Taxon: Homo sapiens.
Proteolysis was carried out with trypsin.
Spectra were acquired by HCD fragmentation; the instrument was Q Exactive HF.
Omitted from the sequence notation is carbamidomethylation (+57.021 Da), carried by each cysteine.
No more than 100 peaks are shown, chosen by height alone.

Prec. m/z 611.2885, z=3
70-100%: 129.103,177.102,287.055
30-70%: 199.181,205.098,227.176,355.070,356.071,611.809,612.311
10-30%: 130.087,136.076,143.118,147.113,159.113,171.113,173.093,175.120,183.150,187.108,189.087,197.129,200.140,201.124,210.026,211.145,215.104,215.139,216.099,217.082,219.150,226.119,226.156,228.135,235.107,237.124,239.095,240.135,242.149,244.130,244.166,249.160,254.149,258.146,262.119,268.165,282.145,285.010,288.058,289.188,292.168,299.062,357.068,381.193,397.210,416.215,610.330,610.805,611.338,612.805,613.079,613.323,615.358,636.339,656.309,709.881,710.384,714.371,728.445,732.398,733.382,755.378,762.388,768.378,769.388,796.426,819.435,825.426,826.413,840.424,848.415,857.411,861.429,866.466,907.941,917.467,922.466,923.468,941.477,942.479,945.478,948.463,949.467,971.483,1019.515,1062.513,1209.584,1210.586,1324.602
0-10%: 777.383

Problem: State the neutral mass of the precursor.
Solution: Subtract 1.00728 from the m/z and multiply the result by 3: 1830.844 Da.

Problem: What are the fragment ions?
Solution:
y(1)-H2O: 129.10
y(1)-NH3: 130.09
y(1): 147.11
a(2): 177.10
y(2)-H2O: 200.14
y(2)-NH3: 201.12
b(2): 205.10
b(3): 262.12
y(3): 289.19
y(7)-H2O: 714.37
y(7): 732.40
y(8): 861.43
y(9): 948.46
y(9) M+1: 949.47
y(10): 1062.51
y(11): 1209.58
y(11) M+1: 1210.59
y(12): 1324.60

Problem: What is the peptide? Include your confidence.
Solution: GFGFVDFNSEEDAKAAK
Match confidence: almost certain

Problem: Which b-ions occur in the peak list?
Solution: b2 and b3.

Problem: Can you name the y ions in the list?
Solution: y1, y3, y7, y8, y9, y10, y11 and y12.